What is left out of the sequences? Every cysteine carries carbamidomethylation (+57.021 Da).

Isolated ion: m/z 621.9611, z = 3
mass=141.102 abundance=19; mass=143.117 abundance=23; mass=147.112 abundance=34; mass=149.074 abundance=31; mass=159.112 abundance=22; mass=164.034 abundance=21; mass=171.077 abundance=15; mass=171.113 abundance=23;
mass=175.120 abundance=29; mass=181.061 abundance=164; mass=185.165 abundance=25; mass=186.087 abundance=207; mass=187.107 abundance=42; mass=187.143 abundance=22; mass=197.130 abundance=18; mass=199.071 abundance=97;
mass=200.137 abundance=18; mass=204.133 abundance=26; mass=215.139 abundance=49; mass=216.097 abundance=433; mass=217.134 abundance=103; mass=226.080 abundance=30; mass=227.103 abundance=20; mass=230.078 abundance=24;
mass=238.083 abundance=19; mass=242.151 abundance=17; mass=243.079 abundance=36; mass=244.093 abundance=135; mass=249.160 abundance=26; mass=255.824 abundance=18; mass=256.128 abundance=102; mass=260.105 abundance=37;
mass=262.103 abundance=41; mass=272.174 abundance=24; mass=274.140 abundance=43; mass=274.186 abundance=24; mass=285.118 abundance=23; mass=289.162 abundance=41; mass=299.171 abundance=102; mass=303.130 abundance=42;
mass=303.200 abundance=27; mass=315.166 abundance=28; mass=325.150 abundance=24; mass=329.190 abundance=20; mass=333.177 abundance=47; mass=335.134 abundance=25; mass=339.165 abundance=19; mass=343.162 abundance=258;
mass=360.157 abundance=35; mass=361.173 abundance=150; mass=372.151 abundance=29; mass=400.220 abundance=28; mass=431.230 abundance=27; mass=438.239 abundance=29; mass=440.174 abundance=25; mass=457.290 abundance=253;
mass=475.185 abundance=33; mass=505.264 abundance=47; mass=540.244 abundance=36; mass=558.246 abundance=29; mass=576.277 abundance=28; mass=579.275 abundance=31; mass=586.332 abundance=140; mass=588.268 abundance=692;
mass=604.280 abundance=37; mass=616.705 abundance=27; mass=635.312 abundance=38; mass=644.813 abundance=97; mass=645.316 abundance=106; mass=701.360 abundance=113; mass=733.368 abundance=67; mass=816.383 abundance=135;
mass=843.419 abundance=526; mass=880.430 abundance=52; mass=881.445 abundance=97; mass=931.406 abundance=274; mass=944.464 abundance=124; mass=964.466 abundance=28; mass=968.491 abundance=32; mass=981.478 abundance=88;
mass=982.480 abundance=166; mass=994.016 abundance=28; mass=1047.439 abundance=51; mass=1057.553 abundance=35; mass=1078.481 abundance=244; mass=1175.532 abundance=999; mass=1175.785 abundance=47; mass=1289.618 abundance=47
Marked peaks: 1175.532: y(10), 588.268: y(10)++, 216.097: b(2), 931.406: y(8), 457.290: y(4), 1078.481: y(9), 361.173: int SSSV, 586.332: y(5), 244.093: int SSS-H2O, 816.383: y(7), 701.360: y(6), 645.316: y(11)++ 13C, 256.128: int SSV-H2O, 199.071: b(2)-NH3, 644.813: y(11)++, 274.140: int SSV, 303.130: b(3), 187.107: y(2)-NH3, 262.103: int SSS, 360.157: int PFD, 147.112: y(1), 475.185: int PFDD, 558.246: b(6)-H2O, 372.151: b(4)-H2O, 204.133: y(2), 285.118: b(3)-H2O, 227.103: int EP
Putative peptide: SQSSSVIPFDDDEPRGK [secure, 99%]
Elemental formula: C78H122N22O31; Monoisotopic mass: 1862.8646 Da; Precursor error: -1.7 ppm; Explained intensity: 56%; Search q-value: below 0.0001; Protein match: Methyl accepting chemotaxis protein (Bd1872, Q6MLY1); Position in protein: 199-215; Species: Bdellovibrio bacteriovorus; Neutral mass: 1862.861 Da
Apparently also in the isolation window: ANLTPELEAER, 2+, precursor 621.82. Ions: 175.120: y(1), 186.087: b(2), 299.171: b(3), 400.220: b(4), 843.419: y(7), 944.464: y(8), 1057.553: y(9)

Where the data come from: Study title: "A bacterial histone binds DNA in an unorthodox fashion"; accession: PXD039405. Conditions of this sample: organism: Bdellovibrio bacteriovorus; material: cells; extract: whole cell extract; method: Q Exactive, HCD, 120 min gradient. The enzyme used for digestion was trypsin. The spectra were recorded with HCD fragmentation.